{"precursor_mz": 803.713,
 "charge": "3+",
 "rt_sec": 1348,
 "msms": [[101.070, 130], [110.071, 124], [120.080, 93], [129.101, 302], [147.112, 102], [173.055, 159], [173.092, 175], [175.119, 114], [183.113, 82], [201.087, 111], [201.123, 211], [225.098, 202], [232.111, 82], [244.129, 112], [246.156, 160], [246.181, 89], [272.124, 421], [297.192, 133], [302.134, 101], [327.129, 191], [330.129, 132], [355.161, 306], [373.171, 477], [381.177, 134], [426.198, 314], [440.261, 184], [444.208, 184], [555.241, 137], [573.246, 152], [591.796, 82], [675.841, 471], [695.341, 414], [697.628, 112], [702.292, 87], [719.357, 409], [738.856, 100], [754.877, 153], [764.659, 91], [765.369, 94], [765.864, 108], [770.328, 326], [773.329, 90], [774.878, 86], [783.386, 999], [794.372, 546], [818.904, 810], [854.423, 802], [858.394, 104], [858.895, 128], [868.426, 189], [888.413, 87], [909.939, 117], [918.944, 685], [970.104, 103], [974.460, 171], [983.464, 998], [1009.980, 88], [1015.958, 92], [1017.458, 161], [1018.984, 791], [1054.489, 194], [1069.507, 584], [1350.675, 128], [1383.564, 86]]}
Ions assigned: 147.112 y1, 246.181 y2, 440.261 y4, 868.426 y8, 1054.489 y10, 591.796 y11^2, 1350.675 y13, 675.841 y13^2, 719.357 y14^2, 754.877 y15^2, 783.386 y16^2, 818.904 y17^2, 854.423 y18^2, 918.944 y19^2, 1018.984 y21^2, 1069.507 y22^2, 173.055 b2, 272.124 b3, 373.171 b4, 444.208 b5, 573.246 b6, 702.292 b7, 773.329 b8, 129.101 y1-H2O, 794.372 y7-NH3, 774.878 y16-NH3^2, 909.939 y19-H2O^2, 974.460 y20-H2O^2, 1009.980 y21-H2O^2, 355.161 b4-H2O, 426.198 b5-H2O, 555.241 b6-H2O, 244.129 a3, 173.092 int(TA), 183.113 int(VT-H2O), 201.087 int(AE), 201.123 int(VT), 297.192 int(PAK), 302.134 int(TAE), 330.129 int(AEE), 101.070 immonium Q, 110.071 immonium H
Best candidate: GDVTAEEAAGASPAKAN[+0.9840]GQENGHVK 95%
Molecular formula: C98H157N31O40
Monoisotopic mass: 2408.1204 Da
Organism: Homo sapiens
Neutral mass: 2408.117 Da
Residues the ladder does not order: G1-D2, P13-A14, A16-N17, G18-N21, G22-H23

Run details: Species: Homo sapiens. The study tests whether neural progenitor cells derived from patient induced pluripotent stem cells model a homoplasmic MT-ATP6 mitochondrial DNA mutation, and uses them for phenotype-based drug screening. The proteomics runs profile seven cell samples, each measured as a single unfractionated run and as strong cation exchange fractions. Recorded for this sample: method: strong cation exchange fractionation; extract: strong cation exchange peptide fraction; fraction: SCX fraction 4. Digestion was done with trypsin. Fragmentation technique: HCD.